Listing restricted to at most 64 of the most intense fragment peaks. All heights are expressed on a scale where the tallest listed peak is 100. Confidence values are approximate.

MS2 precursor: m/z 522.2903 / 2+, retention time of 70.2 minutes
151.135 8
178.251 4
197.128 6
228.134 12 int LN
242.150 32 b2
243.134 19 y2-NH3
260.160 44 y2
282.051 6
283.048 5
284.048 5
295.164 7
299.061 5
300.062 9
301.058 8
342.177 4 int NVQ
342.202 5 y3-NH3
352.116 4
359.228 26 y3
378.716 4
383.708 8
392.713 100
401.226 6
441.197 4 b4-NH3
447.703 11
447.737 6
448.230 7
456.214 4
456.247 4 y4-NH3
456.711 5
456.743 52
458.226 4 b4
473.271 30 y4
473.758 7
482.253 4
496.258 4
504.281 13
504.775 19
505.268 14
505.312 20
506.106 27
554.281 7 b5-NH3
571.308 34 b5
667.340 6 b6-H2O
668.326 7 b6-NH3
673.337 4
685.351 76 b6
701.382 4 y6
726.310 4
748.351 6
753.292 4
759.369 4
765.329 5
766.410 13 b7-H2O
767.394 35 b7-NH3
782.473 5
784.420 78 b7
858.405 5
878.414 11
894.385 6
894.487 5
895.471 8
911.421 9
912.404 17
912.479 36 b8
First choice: QLTDLNVQL
Certainty: confident, 99%
PTMs: none | Monoisotopic mass: 1042.5659 Da | Precursor mass error: +0.2 ppm | Intensity explained: 50% | From protein: Golgin subfamily A member 4 (GOLGA4, Q13439) | Location: 1375-1383 | Protein's organism: Homo sapiens | Observed mass: 1042.566 Da | Order not shown by the fragments: Q1-L2

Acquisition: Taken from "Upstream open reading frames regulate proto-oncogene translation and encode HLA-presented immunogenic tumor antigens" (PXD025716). This sample is of Homo sapiens origin. Experimental condition: material: CD34-enriched hematopoietic progenitor cells from mobilized blood; clinical group: benign (no hematological malignancy); extract: HLA class I peptides (W6/32 immunoaffinity); method: nano-LC-MS/MS, Orbitrap Fusion Lumos, CID, positive. Peptides analyzed as is, no protease digest. Precursor fragmentation: CID.